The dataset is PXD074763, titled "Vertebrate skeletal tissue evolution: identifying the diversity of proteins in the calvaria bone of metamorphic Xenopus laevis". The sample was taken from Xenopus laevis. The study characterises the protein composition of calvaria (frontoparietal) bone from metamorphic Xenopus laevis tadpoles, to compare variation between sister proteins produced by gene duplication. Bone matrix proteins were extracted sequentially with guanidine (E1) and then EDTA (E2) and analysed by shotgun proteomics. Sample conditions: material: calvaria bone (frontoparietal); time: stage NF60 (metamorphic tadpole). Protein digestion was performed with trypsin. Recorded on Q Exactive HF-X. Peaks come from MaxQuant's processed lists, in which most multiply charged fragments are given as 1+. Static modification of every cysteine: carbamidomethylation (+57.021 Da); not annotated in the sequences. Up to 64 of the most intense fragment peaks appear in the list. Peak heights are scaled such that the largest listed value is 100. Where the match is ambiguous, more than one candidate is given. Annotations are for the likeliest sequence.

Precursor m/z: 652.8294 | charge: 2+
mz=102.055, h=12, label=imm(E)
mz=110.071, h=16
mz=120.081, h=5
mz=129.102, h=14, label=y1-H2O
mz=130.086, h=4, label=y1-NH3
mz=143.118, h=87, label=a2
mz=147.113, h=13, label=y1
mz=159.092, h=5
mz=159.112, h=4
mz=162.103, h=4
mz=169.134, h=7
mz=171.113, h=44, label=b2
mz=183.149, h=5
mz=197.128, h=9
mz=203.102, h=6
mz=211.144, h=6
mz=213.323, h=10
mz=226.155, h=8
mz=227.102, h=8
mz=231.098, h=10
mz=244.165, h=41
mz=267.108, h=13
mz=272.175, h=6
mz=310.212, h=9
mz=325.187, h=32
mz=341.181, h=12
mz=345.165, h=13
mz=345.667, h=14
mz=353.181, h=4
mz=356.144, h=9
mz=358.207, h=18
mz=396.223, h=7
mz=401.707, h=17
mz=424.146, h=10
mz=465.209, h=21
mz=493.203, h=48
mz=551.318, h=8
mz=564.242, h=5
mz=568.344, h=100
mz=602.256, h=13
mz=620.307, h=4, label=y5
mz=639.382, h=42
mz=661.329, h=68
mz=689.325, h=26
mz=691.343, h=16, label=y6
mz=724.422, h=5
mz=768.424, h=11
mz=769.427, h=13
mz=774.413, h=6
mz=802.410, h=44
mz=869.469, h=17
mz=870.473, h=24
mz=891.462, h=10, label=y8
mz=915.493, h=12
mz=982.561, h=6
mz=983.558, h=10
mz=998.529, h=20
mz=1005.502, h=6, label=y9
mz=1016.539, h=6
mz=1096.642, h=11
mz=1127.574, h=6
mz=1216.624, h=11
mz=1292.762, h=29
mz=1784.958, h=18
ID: GLENSLAECALK, probability 99%
Mods: only the fixed ones; Formula: C54H93N15O20S; Monoisotopic mass: 1303.6442 Da; Share of listed intensity explained: 19%; Backbone bonds with an ion: 6 of 11; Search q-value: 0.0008; Measured neutral mass: 1303.644 Da; Order taken from the database: G1-L2, S5-L6, E8-L11